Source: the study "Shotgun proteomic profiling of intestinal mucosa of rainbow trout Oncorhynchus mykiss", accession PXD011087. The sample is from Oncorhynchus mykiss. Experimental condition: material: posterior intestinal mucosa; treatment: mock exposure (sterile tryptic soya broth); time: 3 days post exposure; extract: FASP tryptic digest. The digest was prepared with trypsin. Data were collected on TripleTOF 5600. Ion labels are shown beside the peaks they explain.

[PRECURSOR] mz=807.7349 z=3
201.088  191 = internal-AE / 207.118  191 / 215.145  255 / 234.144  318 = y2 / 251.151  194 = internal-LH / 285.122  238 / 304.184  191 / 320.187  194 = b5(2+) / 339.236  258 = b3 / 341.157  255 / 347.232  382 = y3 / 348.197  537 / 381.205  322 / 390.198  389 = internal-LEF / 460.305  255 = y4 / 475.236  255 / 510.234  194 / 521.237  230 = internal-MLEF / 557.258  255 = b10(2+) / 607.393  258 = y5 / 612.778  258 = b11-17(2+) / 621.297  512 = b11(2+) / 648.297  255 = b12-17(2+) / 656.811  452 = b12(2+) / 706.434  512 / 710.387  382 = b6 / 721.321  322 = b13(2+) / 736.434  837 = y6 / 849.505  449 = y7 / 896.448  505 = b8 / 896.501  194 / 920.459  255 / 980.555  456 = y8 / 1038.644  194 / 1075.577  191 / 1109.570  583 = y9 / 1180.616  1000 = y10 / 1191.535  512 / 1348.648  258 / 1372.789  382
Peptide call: KPLHYAADC[Carbamidomethyl]GQAEMLEFLLSK
Confidence in the match: firm, 99%
Modifications: carbamidomethylation on C9
Calculated mass: 2420.1868 Da
Precursor mass error: -1.6 ppm
Bond coverage: 14 of 20
Observed mass: 2420.183 Da
Order not shown by the fragments: K1-L3, H4-Y5, A7-D8, C9-G10, S20-K21